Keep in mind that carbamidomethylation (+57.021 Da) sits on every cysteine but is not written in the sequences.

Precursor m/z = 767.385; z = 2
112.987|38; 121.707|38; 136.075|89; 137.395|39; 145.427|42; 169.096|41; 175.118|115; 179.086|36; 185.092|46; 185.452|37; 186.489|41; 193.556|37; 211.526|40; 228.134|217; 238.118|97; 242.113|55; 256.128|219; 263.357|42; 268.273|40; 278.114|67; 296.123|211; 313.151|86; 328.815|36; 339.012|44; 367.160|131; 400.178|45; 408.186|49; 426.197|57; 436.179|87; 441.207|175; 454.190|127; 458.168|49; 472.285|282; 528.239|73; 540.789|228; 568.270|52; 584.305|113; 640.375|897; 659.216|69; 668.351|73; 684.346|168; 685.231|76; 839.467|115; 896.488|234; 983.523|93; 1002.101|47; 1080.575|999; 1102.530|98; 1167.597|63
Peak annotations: 169.096 = PA internal, 175.118 = y1, 185.092 = SP internal, 238.118 = SPA-H2O internal, 242.113 = PSG internal, 256.128 = SPA internal, 278.114 = b3-H2O, 296.123 = b3, 313.151 = PSGA internal, 367.160 = b4, 426.197 = a5, 436.179 = b5-H2O, 441.207 = PSGAQ internal, 454.190 = b5, 472.285 = y4, 540.789 = y11++, 584.305 = y12++, 640.375 = y6, 668.351 = y14++, 839.467 = y8, 896.488 = y9, 983.523 = y10, 1080.575 = y11, 1167.597 = y12
First choice: (pyro)-QSPASPSGAQPAPTVR (0.99)
Elemental formula: C65H104N20O23
Theoretical neutral mass: 1532.7583 Da
Intensity explained: 75%
Backbone bonds with an ion: 10 of 15
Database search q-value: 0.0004
Protein match: PDZ and LIM domain protein 5-like isoform X1 (LOC116308055, A0A6P8J2Q6)
Residues: 130-145
Measured neutral mass: 1532.755 Da
Stretches of unproven order: Q1-S2, A9-Q10, P11-A12, P13-V15

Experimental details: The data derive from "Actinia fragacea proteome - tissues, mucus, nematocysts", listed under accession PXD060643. The material is from Actinia fragacea. Recorded for this sample: extract: SDT buffer protein extract, trypsin digest. Cleavage enzyme: trypsin. The mass spectrometer was Q Exactive HF.